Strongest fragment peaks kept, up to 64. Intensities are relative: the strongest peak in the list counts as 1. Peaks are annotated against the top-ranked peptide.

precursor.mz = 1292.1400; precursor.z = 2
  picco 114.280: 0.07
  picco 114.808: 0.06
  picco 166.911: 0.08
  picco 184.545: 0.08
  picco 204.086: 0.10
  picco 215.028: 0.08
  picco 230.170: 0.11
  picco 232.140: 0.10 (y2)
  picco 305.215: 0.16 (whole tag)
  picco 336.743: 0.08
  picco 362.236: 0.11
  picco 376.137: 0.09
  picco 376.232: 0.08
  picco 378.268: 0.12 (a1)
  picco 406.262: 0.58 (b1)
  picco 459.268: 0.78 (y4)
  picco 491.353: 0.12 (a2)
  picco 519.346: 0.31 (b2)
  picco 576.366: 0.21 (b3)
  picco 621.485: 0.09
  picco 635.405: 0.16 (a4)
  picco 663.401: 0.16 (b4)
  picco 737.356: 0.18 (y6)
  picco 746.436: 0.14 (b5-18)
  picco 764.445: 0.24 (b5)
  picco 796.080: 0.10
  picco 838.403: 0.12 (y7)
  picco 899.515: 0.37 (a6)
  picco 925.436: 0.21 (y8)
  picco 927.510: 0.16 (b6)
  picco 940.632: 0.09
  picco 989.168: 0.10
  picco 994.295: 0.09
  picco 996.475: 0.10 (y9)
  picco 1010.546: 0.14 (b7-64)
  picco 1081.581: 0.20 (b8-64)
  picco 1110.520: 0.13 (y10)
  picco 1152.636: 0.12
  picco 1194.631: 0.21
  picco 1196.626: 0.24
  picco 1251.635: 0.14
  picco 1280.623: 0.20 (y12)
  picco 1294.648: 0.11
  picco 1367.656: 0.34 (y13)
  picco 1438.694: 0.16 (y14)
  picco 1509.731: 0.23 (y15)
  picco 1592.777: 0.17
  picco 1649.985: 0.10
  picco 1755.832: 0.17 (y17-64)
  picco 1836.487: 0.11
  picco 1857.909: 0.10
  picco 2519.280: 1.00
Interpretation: (+304.21)-TIGSTYM(+15.99)AASGLNASTYDQVGR
Probability correct: 99%
Alternatives: none
Elemental formula: C103[13C]7H176N28[15N]2O39S
Calculated mass: 2582.2607 Da
Share of listed intensity explained: 61%
Backbone bonds with an ion: 17 of 21
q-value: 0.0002

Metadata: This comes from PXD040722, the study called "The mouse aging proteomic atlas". Biological source: Mus musculus. The sample: strain: C57BL/6J; genotype: wild type; mixed in run: ages 6, 15, 24 and 30 months. Protease for the digest: trypsin. Run on Orbitrap Fusion Lumos.